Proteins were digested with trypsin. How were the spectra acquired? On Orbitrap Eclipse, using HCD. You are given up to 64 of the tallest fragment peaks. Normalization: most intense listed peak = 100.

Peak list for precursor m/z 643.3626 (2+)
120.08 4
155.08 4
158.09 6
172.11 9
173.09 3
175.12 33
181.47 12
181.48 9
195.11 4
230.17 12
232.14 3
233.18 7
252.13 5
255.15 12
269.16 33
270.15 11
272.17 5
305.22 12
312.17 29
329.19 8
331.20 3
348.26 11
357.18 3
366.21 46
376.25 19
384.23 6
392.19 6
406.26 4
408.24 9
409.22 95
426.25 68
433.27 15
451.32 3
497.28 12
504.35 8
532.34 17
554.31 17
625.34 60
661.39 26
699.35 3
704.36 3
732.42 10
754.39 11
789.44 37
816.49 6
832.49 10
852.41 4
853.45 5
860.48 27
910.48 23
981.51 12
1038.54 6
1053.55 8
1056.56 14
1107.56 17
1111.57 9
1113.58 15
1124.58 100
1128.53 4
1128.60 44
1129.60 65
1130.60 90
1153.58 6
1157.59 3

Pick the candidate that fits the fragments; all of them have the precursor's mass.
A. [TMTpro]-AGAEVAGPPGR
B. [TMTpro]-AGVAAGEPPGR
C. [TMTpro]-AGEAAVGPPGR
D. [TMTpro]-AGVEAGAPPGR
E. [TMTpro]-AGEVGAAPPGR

[TMTpro]-AGVEAGAPPGR (D). Count the b and y ions that match: 11 for A, 11 for B, 9 for C, 17 for D and 13 for E.

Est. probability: 0.99
Ion assignments: internal PG = 155.08, y1-NH3 = 158.09, y1 = 175.12, internal PP = 195.11, y2 = 232.14, internal PPG = 252.13, whole tag = 305.22, y3-NH3 = 312.17, y3 = 329.19, a1 = 348.26, internal GVEA = 357.18, b1 = 376.25, y4-H2O = 408.24, y4-NH3 = 409.22, y4 = 426.25, b2 = 433.27, y5 = 497.28, a3 = 504.35, b3 = 532.34, y6 = 554.31, y7 = 625.34, b4 = 661.39, b5 = 732.42, y8 = 754.39, b6 = 789.44, a7 = 832.49, y9 = 853.45, b7 = 860.48, y10 = 910.48